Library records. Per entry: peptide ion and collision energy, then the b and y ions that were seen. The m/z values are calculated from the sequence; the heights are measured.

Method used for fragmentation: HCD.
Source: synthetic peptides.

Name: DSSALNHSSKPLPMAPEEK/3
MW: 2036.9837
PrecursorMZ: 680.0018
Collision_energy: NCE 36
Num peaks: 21
147.11 19 y(1)
203.07 15 b(2)
276.16 26 y(2)
290.10 4 b(3)
361.14 6 b(4)
401.19 23 y(7)++
502.25 95 y(4)
562.77 4 b(11)++
573.29 33 y(5)
704.33 19 y(6)
725.32 6 b(7)
725.87 4 y(13)++
768.88 19 b(15)++
801.38 100 y(7)
812.35 12 b(8)
899.39 4 b(9)
914.47 5 y(8)
918.47 4 y(17)++
1011.52 19 y(9)
1027.48 6 b(10)
1226.64 4 y(11)

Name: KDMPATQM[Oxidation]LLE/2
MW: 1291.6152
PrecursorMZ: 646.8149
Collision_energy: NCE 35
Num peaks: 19
148.06 64 y(1)
244.13 21 b(2)
261.14 63 y(2)
322.66 6 b(6)++
375.17 57 b(3)
386.69 18 b(7)++
460.20 100 b(8)++
472.22 5 b(4)
516.75 5 b(9)++
521.26 4 y(4)
543.26 29 b(5)
573.29 2 b(10)++
644.31 18 b(6)
649.32 8 y(5)
772.37 61 b(7)
918.46 12 y(8)
919.40 60 b(8)
1032.49 40 b(9)
1145.57 3 b(10)

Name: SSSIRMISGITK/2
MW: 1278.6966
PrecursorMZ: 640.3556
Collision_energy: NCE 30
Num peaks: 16
147.11 61 y(1)
248.16 80 y(2)
361.24 5 y(3)
418.27 6 y(4)
460.24 6 b(9)++
505.30 13 y(5)
531.29 4 b(5)
553.32 3 y(10)++
567.30 12 b(11)++
596.84 3 y(11)++
749.42 4 y(7)
775.41 19 b(7)
862.45 12 b(8)
919.47 59 b(9)
1032.55 100 b(10)
1133.60 41 b(11)

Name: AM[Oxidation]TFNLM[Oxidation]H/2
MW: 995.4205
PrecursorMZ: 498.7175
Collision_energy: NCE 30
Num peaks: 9
156.08 69 y(1)
219.08 73 b(2)
303.11 39 y(2)
320.13 22 b(3)
416.20 26 y(3)
463.20 11 y(7)++
530.24 40 y(4)
677.31 44 y(5)
778.36 100 y(6)

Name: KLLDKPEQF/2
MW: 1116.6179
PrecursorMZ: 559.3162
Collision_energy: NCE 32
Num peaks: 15
166.09 16 y(1)
242.19 16 b(2)
294.14 18 y(2)
355.27 13 b(3)
412.75 4 b(7)++
470.30 25 b(4)
476.78 7 b(8)++
520.24 80 y(4)
598.39 16 b(5)
648.34 25 y(5)
763.36 35 y(6)
824.49 18 b(7)
876.45 100 y(7)
952.55 5 b(8)
989.53 58 y(8)

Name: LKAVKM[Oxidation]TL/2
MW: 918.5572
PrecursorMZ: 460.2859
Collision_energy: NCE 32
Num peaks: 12
132.10 25 y(1)
233.15 19 y(2)
242.19 45 b(2)
313.22 14 b(3)
380.18 30 y(3)
394.74 10 b(7)++
403.74 72 y(7)++
508.28 54 y(4)
540.39 8 b(5)
607.35 23 y(5)
678.39 100 y(6)
806.48 31 y(7)

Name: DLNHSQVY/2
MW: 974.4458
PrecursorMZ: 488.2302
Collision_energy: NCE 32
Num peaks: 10
182.08 100 y(1)
229.12 6 b(2)
281.15 9 y(2)
348.16 3 b(6)++
397.69 1 b(7)++
480.22 20 b(4)
567.25 26 b(5)
695.31 70 b(6)
747.34 2 y(6)
794.38 20 b(7)

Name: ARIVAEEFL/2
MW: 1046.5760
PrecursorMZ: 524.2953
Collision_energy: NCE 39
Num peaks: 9
132.10 22 y(1)
228.15 5 b(2)
279.17 19 y(2)
341.23 3 b(3)
440.30 11 b(4)
511.34 16 b(5)
640.38 53 b(6)
769.42 100 b(7)
916.49 9 b(8)

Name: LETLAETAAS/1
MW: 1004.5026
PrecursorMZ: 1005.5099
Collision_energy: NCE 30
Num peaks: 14
177.09 4 y(2)
243.13 46 b(2)
248.12 3 y(3)
344.18 100 b(3)
349.17 5 y(4)
457.27 18 b(4)
478.21 4 y(5)
528.30 40 b(5)
549.25 3 y(6)
657.35 17 b(6)
662.34 3 y(7)
758.39 13 b(7)
829.43 11 b(8)
900.47 5 b(9)

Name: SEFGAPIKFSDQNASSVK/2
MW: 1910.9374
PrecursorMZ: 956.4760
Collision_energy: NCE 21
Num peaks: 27
147.11 5 y(1)
246.18 7 y(2)
333.21 6 y(3)
420.25 11 y(4)
421.17 7 b(4)
491.28 3 y(5)
492.21 26 b(5)
605.33 4 y(6)
702.35 14 b(7)
710.88 83 y(13)++
733.38 51 y(7)
746.39 10 y(14)++
746.86 10 b(14)++
774.90 16 y(15)++
790.37 5 b(15)++
830.44 7 b(8)
833.89 5 b(16)++
848.44 100 y(16)++
883.42 11 b(17)++
935.44 21 y(9)
977.51 16 b(9)
1082.51 23 y(10)
1179.57 40 b(11)
1210.61 18 y(11)
1420.74 41 y(13)
1492.71 5 b(14)
1579.74 5 b(15)

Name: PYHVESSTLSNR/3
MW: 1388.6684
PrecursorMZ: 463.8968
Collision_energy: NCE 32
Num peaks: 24
175.12 17 y(1)
199.59 1 b(3)++
245.14 3 y(4)++
249.13 2 b(4)++
261.12 2 b(2)
289.16 8 y(2)
295.67 1 y(5)++
313.65 20 b(5)++
357.17 11 b(6)++
376.19 100 y(3)
398.18 41 b(3)
489.28 63 y(4)
497.25 12 b(4)
565.28 2 y(10)++
590.33 28 y(5)
608.29 1 b(11)++
626.29 11 b(5)
677.36 12 y(6)
713.33 9 b(6)
764.39 17 y(7)
800.36 4 b(7)
893.43 4 y(8)
901.41 3 b(8)
992.50 2 y(9)

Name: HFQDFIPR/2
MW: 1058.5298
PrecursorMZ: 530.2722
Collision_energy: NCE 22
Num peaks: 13
175.12 3 y(1)
272.17 19 y(2)
285.13 90 b(2)
385.26 3 y(3)
413.19 8 b(3)
461.74 12 y(7)++
528.22 39 b(4)
532.32 48 y(4)
647.35 18 y(5)
675.29 4 b(5)
775.41 100 y(6)
788.37 17 b(6)
922.48 58 y(7)

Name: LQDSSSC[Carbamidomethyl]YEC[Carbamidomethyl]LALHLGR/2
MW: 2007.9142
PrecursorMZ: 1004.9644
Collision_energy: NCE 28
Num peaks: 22
175.12 17 y(1)
232.14 62 y(2)
242.15 46 b(2)
345.22 62 y(3)
357.18 32 b(3)
444.21 16 b(4)
470.26 27 y(8)++
482.28 100 y(4)
595.37 55 y(5)
666.40 46 y(6)
779.49 17 y(7)
783.36 4 y(13)++
826.88 34 y(14)++
884.39 39 y(15)++
939.52 39 y(8)
948.42 16 y(16)++
1068.56 32 y(9)
1231.63 27 y(10)
1391.66 20 y(11)
1478.69 22 y(12)
1565.72 12 y(13)
1767.78 5 y(15)